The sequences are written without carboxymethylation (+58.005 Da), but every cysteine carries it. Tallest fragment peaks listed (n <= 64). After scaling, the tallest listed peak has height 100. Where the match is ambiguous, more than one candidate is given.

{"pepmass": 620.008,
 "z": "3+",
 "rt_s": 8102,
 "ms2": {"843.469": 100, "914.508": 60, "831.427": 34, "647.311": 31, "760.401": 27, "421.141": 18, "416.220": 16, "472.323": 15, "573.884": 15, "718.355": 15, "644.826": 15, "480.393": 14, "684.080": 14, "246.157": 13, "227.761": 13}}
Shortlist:
1) M[+31.9898]ADAIILAIAGGQELLAR (confidence 40%)
Fragment assignments: 246.157 is y2, 421.141 is b4, 472.323 is y4, 647.311 is b6, 760.401 is b7, 831.427 is b8, 843.469 is y8, 914.508 is y9

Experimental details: Sample: Sus scrofa. Sample details: material: small intestinal submucosa; treatment: decellularized (commercial). Proteolysis: trypsin. Tandem mass spectra were obtained on Orbitrap Fusion.